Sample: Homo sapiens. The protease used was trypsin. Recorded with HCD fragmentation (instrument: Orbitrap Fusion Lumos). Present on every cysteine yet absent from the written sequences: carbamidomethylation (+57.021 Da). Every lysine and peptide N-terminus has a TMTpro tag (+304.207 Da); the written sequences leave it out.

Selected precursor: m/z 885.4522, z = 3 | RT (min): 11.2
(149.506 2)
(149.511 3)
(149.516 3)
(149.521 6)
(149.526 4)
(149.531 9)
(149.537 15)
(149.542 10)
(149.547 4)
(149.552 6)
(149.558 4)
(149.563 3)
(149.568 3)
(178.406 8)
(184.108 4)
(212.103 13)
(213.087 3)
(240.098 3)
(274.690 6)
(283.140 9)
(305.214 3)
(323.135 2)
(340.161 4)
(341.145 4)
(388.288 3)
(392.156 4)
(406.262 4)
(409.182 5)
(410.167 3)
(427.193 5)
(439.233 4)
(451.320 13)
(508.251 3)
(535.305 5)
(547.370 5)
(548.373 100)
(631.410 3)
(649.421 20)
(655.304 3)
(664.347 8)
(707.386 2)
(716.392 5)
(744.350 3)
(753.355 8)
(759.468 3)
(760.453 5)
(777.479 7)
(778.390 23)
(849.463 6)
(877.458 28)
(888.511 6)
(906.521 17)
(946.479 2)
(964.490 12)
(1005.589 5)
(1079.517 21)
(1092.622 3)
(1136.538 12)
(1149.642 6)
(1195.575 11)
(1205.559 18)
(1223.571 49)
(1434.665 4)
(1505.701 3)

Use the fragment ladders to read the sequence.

From precursor m/z 885.4522 and charge 3+, the neutral mass comes to 2653.335 Da.

y series, C-terminal end first, starting from the mass of water plus a proton (19.018):
y1 451.320: +432.302 = K(+304.21)
y2 548.373: +97.053 = P
y3 649.421: +101.048 = T
y4 777.479: +128.058 = Q
y5 906.521: +129.042 = E
y6 1005.589: +99.068 = V
y7 1092.622: +87.033 = S
y8 1149.642: +57.020 = G
Between the last y ion and the whole peptide (MH+): 1504.70 = an open gap

b series, N-terminal end first, starting from the mass of a proton (1.007):
b1 406.262: +405.255 = T with the terminal +304.21
b2 535.305: +129.043 = E
b3 664.347: +129.042 = E
b4 778.390: +114.043 = N
b5 877.458: +99.068 = V
b6 964.490: +87.032 = S
b7 1079.517: +115.027 = D
b8 1136.538: +57.021 = G
b9 1223.571: +87.033 = S
b11 1434.665: +211.094 = possibly N + P (order not shown)
b12 1505.701: +71.036 = A

Partial sequence: TEENVSDGS<gap 211.094>AGSVEQTPK.

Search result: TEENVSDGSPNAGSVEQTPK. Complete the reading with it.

PN weighs 211.096, for the gap of 211.094.
Whole peptide: calculated 2653.333 Da, measured 2653.335.

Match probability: 99%
Ion assignments:
548.37: y(2)
1223.57: b(9)
877.46: b(5)
778.39: b(4)
1079.52: b(7)
649.42: y(3)
1205.56: b(9)-H2O
906.52: y(5)
451.32: y(1)
212.10: PN internal
964.49: b(6)
1136.54: b(8)
1195.58: a(9)
283.14: PNA internal
664.35: b(3)
777.48: y(4)
274.69: y(2) 2+
1149.64: y(8)
888.51: y(5)-H2O
849.46: a(5)
760.45: y(4)-NH3
1005.59: y(6)
535.31: b(2)
716.39: y(11) 2+
427.19: PNAGS internal
1434.67: b(11)
340.16: PNAG internal
406.26: b(1)
184.11: PN-CO internal
631.41: y(3)-H2O
1505.70: b(12)
305.21: cleaved tag
759.47: y(4)-H2O
1092.62: y(7)
946.48: b(6)-H2O
707.39: y(11)-H2O 2+